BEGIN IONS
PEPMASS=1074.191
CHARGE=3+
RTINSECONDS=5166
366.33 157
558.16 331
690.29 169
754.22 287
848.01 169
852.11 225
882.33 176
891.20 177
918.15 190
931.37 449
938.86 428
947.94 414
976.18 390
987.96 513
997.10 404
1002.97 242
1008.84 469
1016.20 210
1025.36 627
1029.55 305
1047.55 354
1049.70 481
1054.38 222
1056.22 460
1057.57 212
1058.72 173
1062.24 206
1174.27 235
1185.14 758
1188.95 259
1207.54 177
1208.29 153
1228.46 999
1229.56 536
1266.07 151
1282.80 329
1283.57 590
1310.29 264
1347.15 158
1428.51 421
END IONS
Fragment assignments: y_9 = 1228.46, y_18^2+ = 1185.14, y_20^2+ = 1283.57, y_9 isotope = 1229.56, y_16^2+ = 1056.22, y_6 = 931.37, y_11 = 1428.51, b_15-98^2+ = 947.94, b_15^2+ = 997.10, b_4-98 = 558.16, b_6-98 = 754.22, b_6 = 852.11, b_14-98^2+ = 891.20, y_4 = 690.29, b_13-98^2+ = 848.01, b_20^2+ = 1266.07
Possible identities:
1) (tmt)-STAS(ph)PVPC(cam)EEQC(cam)HSLPTVLQGQEK(tmt) | 65%
2) (tmt)-S(ph)TASPVPC(cam)EEQC(cam)HSLPTVLQGQEK(tmt) | 15%
3) (tmt)-ST(ph)ASPVPC(cam)EEQC(cam)HSLPTVLQGQEK(tmt) | 5%
The site of the modification is ambiguous.
Observed mass: 3219.551 Da

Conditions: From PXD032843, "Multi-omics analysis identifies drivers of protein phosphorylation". The sample was sourced from Mus musculus. Recorded for this sample: strain: Collaborative Cross strains (mixed in multiplex); material: liver; treatment: fasted 6 hours; extract: Fe-NTA phosphopeptide enrichment; multiplexed samples: male and female mice of 58 Collaborative Cross strains plus pooled reference. The protease here was trypsin. Precursors were fragmented using CID. Fragment m/z values are accurate only to about 0.5.